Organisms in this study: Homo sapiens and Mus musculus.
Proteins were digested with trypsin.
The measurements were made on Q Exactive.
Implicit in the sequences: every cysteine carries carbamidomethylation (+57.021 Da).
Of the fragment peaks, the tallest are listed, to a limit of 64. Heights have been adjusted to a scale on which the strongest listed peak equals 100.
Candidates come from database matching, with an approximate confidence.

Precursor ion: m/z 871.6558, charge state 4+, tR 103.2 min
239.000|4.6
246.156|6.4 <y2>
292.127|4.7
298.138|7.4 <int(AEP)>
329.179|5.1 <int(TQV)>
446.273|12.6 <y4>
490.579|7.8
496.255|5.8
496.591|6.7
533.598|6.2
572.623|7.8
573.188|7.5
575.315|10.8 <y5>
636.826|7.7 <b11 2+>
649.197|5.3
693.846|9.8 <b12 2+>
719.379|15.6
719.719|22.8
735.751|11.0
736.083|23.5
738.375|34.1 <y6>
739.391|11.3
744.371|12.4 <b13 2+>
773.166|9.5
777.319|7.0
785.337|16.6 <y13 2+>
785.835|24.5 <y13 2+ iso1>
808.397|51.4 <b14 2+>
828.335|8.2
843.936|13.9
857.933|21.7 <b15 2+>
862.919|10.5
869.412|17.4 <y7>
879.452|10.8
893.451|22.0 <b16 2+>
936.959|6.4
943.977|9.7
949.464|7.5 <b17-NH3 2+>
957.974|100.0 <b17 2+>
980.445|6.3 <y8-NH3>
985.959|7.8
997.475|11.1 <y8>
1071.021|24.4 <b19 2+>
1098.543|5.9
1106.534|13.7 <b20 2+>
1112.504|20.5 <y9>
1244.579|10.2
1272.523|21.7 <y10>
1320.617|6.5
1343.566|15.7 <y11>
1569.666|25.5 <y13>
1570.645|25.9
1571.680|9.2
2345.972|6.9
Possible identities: {"QRVAQAFREGENTQVAEPEACDQMYESLAR": "confident"}
Modified residues: only the fixed ones
Formula: C144H227N45O52S2
Calculated monoisotopic mass: 3482.5943 Da
Explained intensity: 64%
Protein: Ubiquinol-cytochrome c reductase complex assembly factor 2 (UQCC2, Q9BRT2)
Protein positions: 33-62
Species: Homo sapiens